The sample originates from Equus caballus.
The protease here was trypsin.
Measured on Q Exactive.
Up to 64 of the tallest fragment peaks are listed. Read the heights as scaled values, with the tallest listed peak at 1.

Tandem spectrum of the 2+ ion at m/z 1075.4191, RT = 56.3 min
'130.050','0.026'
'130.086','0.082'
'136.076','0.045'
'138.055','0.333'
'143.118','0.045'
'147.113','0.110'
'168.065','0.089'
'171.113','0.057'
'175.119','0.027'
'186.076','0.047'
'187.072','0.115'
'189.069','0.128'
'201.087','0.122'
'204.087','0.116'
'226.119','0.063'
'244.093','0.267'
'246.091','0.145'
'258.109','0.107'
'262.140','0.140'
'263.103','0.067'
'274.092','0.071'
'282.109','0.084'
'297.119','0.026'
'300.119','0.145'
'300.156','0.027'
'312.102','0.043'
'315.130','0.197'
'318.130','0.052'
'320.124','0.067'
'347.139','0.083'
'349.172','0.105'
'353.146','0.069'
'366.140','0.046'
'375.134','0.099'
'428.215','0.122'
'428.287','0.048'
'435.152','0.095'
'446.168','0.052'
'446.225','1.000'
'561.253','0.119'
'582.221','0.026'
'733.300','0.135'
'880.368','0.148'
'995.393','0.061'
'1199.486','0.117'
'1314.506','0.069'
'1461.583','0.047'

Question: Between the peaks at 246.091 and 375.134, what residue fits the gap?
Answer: The residue matching the gap of 129.043 is glutamate (E), residue mass 129.043.

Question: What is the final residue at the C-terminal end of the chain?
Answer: Lysine, written K.

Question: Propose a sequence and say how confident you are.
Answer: MGGEAGDAFDGFDFGDDPSDK - very strong

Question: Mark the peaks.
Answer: 446.225 y4 | 244.093 int(GGE) | 315.130 int(GGEA) | 880.368 y8 | 246.091 b3 | 300.119 int(DPS) | 262.140 y2 | 733.300 y7 | 189.069 b2 | 428.215 y4-18 | 201.087 int(EA) | 561.253 y5 | 1199.486 y11 | 187.072 int(GE) | 147.113 y1 | 258.109 int(GEA) | 349.172 y3 | 375.134 b4 | 435.152 int(DGFD) | 282.109 int(DPS-18) | 347.139 a4 | 130.086 y1-17 | 1314.506 y12 | 320.124 int(FDG) | 263.103 int(FD) | 995.393 y9 | 446.168 b5 | 1461.583 y13

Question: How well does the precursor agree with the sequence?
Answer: Expected m/z 1075.4182; deviation +0.8 ppm.